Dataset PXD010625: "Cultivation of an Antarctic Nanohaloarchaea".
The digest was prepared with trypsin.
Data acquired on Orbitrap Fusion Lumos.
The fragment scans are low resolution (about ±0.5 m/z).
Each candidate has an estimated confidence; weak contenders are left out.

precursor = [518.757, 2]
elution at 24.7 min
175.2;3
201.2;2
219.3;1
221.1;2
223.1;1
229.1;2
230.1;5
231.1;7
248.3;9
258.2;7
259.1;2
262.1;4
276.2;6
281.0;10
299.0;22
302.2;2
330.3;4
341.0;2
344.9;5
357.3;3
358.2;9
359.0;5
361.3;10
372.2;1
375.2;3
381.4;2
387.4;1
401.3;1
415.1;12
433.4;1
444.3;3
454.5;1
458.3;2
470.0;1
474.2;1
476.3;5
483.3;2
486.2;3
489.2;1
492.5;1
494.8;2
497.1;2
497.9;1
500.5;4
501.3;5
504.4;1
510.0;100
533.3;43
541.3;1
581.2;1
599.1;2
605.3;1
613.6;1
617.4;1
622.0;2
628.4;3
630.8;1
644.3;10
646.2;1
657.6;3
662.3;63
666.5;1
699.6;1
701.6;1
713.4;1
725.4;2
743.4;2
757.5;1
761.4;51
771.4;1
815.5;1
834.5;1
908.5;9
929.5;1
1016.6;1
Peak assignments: y1 (175.2) | a2 (248.3) | b2-H2O (258.2) | y2 (262.1) | b2 (276.2) | b3-H2O (357.3) | b3-NH3 (358.2) | y3 (361.3) | b3 (375.2) | y4-H2O (458.3) | b4-H2O (486.2) | precursor-H2O^2 (510.0) | y5 (533.3) | y6-H2O (644.3) | y6 (662.3) | y7 (761.4) | y8 (908.5)
Interpretation: QFVEGDVSR [almost certain]
PTMs: none
Calculated monoisotopic mass: 1035.4985 Da
Cleavages seen: 7 of 8
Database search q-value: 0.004
Order not shown by the fragments: G5-D6